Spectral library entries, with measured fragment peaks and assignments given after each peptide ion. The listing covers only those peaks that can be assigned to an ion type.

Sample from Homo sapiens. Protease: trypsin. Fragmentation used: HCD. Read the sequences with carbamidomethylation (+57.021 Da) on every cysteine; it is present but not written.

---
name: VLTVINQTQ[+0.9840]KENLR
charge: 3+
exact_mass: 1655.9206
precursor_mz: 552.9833
mz_values: [173.128,175.120,185.165,187.144,201.123,213.160,215.138,228.134,296.196,314.209,402.243,531.293,547.313,566.289,613.825,622.830,672.368,714.378,722.890,779.427,889.470,1131.573]
intensity_values: [331,50,982,132,246,414,53,62,67,131,60,72,51,211,55,550,291,62,999,195,92,208]
ann: ["TV-28 internal","y1","a2","LT-28 internal","TV internal","b2","LT internal","IN internal","b3-18","b3","y3","y4","precursor-17^3","y9^2","y10-18^2","y10^2","y11^2","y12-17^2","y12^2","y13^2","y7","y9"]
Estimated confidence: 0.85
Next best: VLTVIN[+0.9840]QTQKENLR (prob. 0.10)

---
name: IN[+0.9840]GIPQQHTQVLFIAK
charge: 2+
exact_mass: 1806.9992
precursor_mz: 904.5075
mz_values: [120.081,129.102,130.086,147.113,218.150,226.119,258.145,286.139,331.234,354.177,371.228,399.223,478.302,559.782,591.385,609.317,665.858,696.392,696.891,705.398,739.390,790.451,847.963,919.560,1056.620,1184.681,1217.626,1330.712,1409.788,1477.782,1478.781]
intensity_values: [65,113,59,139,294,121,90,326,145,91,283,94,147,60,84,210,126,69,96,999,59,89,94,93,159,79,80,62,330,68,69]
ann: ["F immonium","y1-18","y1-17","y1","y2","PQ internal","a3","b3","y3","PQQ internal","a4","b4","y4","b10^2","y5","b11^2","b12^2","y12-18^2","y12-17^2","y12^2","b13^2","y14^2","y15^2","y8","y9","y10","b11","b12","y12","b13","b13 M+1"]
Estimated confidence: 0.99

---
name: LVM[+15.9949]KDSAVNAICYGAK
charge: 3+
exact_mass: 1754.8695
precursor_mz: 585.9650
mz_values: [129.102,130.086,136.076,147.113,185.165,201.123,213.160,275.171,438.231,598.264,711.346,761.391,782.384,896.424]
intensity_values: [999,271,535,372,888,220,415,187,139,603,338,248,358,324]
ann: ["y1-18","y1-17","Y immonium","y1","a2","y2-17","b2","y3","y4","y5","y6","b7","y7","y8"]
Estimated confidence: 0.99

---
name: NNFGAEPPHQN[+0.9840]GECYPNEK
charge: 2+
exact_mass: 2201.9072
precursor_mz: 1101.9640
mz_values: [212.068,212.104,229.093,258.144,276.158,341.147,376.163,390.198,405.179,416.156,433.186,460.231,470.232,487.255,504.222,575.261,616.235,633.264,650.314,810.344,964.420,996.410,1092.477,1093.453,1111.436,1207.505,1222.462,1239.486,1376.553,1473.588,1553.623,1570.663,1716.666]
intensity_values: [157,132,583,151,95,214,307,103,95,144,158,114,158,999,159,319,164,140,111,142,117,511,138,101,288,117,110,119,288,145,147,571,129]
ann: ["b2-17","PN internal","b2","y2-18","y2","PNE internal","b3","y3","FGAE internal","b4-17","b4","PPHQ internal","y4-17","y4","b5","PPHQN[+0.9840] internal","b6-17","b6","y5","y6","b9","y8","b10","precursor-17^2","y9","b11","y10-17","y10","y11","y12","b14","y13","b15"]
Estimated confidence: 0.99

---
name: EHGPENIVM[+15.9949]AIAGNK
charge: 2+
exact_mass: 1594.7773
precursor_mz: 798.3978
mz_values: [110.073,129.104,249.100,261.158,267.111,306.122,318.181,324.134,389.218,573.342,665.349,720.378,733.883,734.384,755.448,759.352,766.404,789.398,819.450,876.425,1208.671,1265.706,1329.702]
intensity_values: [167,267,670,102,971,173,324,380,595,161,96,176,163,183,98,178,273,999,323,164,213,372,737]
ann: ["H immonium","y1-18","b2-18","y2","b2","b3-18","y3","b3","y4","y6","y13^2","y7","y14^2","y14^2 M+1","y8-64","b7-18","precursor-64^2","precursor-18^2","y8","b8","y12-64","y13-64","y13"]
Estimated confidence: 0.99